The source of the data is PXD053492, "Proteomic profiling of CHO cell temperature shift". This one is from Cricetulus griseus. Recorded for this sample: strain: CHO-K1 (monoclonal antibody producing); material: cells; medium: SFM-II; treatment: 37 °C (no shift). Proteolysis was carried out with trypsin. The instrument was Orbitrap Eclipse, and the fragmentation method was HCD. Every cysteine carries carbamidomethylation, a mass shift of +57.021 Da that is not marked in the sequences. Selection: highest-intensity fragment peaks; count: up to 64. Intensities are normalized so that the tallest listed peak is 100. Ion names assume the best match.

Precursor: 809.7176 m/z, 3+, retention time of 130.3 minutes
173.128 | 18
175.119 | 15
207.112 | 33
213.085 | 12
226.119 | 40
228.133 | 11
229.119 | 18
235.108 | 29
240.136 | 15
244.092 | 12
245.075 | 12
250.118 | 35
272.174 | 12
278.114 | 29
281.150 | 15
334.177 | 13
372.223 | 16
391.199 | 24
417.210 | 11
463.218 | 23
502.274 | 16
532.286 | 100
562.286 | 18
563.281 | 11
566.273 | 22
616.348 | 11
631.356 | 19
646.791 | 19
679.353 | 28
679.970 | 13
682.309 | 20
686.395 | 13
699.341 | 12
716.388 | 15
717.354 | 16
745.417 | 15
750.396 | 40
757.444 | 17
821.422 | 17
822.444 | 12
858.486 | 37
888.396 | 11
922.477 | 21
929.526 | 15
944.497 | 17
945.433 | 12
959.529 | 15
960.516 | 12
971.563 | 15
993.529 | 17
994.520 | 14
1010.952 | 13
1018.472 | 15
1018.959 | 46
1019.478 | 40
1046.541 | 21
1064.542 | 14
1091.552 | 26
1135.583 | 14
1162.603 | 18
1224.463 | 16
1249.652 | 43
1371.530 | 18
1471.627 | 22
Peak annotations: 175.12 y1+ +R, 566.27 y4+ +IM[Oxidation]M, 679.35 y5+ +I, 750.40 y6+ +A, 821.42 y7+ +A, 922.48 y8+ +T, 993.53 y9+ +A, 1064.54 y10+ +A, 1135.58 y11+ +A, 235.11 b2+ +SF, 334.18 b3+ +V, 463.22 b4+ +E, 562.29 b5+ +V, 686.40 y6-CH4SO+, 858.49 y8-CH4SO+, 1046.54 y10-H2O+, 207.11 a2+
Top candidate: SFVEVNEEGTEAAAATAAIIM[Oxidation]MR - toss-up; SFVEVNEEGTEAAAATAAIIMM[Oxidation]R - toss-up
Taxon: Cricetulus griseus